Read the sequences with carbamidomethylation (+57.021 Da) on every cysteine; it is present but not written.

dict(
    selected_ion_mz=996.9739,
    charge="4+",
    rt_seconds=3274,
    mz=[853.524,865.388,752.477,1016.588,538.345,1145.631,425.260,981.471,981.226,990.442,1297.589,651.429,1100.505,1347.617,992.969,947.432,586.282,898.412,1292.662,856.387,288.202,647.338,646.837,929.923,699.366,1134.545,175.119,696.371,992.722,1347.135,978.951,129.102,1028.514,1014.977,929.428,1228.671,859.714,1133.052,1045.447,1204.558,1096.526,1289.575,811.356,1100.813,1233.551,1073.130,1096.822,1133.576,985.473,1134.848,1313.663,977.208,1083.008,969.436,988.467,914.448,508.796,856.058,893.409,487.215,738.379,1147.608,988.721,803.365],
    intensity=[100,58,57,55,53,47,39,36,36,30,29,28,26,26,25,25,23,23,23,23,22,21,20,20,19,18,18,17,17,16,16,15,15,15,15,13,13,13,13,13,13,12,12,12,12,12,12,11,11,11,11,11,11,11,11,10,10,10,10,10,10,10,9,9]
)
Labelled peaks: y1 +R at 175.119 | y2 +L at 288.202 | y3 +H at 425.260 | y4 +L at 538.345 | y5 +I at 651.429 | y6 +T at 752.477 | y7 +T at 853.524 | y8 +Y at 1016.588 | y8++ at 508.796 | y9 +E at 1145.631 | y10 +M(ox) at 1292.662 | y10++ at 646.837 | y11++ +V at 696.371 | y19++ at 1133.052 | b4 at 487.215 | b5 +V at 586.282 | b6 +L at 699.366 | b8 +TN at 914.448 | b14++ at 811.356 | b16++ +VH at 929.428 | b17++ +V at 978.951 | b19++ +HA at 1083.008 | b21++ +QD at 1204.558 | b21+++ at 803.365 | b23++ +GE at 1297.589 | b23+++ at 865.388 | b24+++ +V at 898.412 | b25+++ +M(ox) at 947.432 | b26+++ +E at 990.442 | y10-CH4SO at 1228.671 | parent-NH3++++ at 992.722 | y10++ M+1 at 647.338 | b16++ M+1 at 929.923 | parent-NH3++++ M+1 at 992.969
Rank 1: KDNEVLTNADMENFVHVHAQDGEVM(ox)EYTTILHLR - 0.99
Precursor mass error: -2.9 ppm; Matched intensity: 67%; Backbone bonds with an ion: 21 of 33; Source protein: Leucine-rich repeats and immunoglobulin-like domains protein 1 (LRIG1, Q96JA1); Position in protein: 532-565; Organism: Homo sapiens; Precursor neutral mass: 3983.866 Da; Order not fixed by the main ion series: K1-E4, T7-N8, A9-F14, H18-A19, Q20-D21, G22-E23

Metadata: Organism of origin: Homo sapiens. Proteins were subjected to digestion with trypsin. Fragmentation mode: HCD.